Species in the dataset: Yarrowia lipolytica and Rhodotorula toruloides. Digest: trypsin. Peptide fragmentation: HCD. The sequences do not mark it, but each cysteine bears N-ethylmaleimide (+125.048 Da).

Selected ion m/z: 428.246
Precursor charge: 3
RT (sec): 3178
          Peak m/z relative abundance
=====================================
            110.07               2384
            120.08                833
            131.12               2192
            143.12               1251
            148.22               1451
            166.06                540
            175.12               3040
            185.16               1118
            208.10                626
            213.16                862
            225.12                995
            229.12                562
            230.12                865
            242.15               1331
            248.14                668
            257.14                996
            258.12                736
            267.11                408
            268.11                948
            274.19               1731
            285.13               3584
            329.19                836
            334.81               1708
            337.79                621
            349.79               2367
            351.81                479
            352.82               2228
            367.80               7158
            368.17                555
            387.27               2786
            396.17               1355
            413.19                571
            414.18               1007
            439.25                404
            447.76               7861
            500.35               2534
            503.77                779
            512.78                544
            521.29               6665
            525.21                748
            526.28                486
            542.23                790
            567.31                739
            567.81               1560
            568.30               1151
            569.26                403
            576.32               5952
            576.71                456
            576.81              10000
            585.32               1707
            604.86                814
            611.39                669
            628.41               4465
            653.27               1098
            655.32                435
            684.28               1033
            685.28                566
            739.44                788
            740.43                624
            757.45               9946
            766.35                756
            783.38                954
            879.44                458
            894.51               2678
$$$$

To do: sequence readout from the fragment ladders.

The 3+ precursor ion, m/z 428.246, has neutral mass 1281.716 Da.

y series, read from the C-terminus, beginning at water plus a proton (19.018):
y1 175.12: +156.10 = R
y2 274.19: +99.07 = V
y3 387.27: +113.08 = L/I
y4 500.35: +113.08 = L/I
y5 628.41: +128.06 = Q
y6 757.45: +129.04 = E
y7 894.51: +137.06 = H
Remaining mass between the last y ion and MH+: 388.21 = an unresolved gap

b fragments, read from the N-terminus, starting with one proton (1.007):
b2 242.15: +241.14 = perhaps L/I + Q (order unknown)
b? 655.32: +413.17 = an unresolved gap
b? 783.38: +128.06 = Q

Given the precursor mass, the b ion at 242.15 and the y ion at 894.51 break bonds that are 147.07 apart: F

What the steps support is [241.14]FHEQLLVR; they leave the rest open. I and L are not distinguished.

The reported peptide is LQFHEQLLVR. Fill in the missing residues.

LQ weighs 241.143, for the gap of 241.14.
The whole peptide comes to 1281.719 Da, against 1281.716 measured.

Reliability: secure
Peaks accounted for: y(1) +R = 175.12, y(2) +V = 274.19, y(3) +L = 387.27, y(4) +L = 500.35, y(5) +Q = 628.41, y(6) +E = 757.45, y(7) +H = 894.51, y(7)++ = 447.76, y(8)++ +F = 521.29, y(9)++ +Q = 585.32, b(2) +LQ = 242.15, b(5) +FHE = 655.32, b(6) +Q = 783.38, y(5)-NH3 = 611.39, y(6)-H2O = 739.44, y(6)-NH3 = 740.43, y(7)-NH3++ = 439.25, y(8)-NH3++ = 512.78, y(9)-H2O++ = 576.32, y(9)-NH3++ = 576.81, b(2)-NH3 = 225.12, b(6)-NH3 = 766.35, b(7)-NH3 = 879.44, int(LV-CO) = 185.16, int(LV) = 213.16, int(FH-CO) = 257.14, int(HE) = 267.11, int(FH) = 285.13, int(FHE-H2O) = 396.17, int(QFH) = 413.19, int(FHE) = 414.18, int(QFHE) = 542.23, imm H = 110.07, imm F = 120.08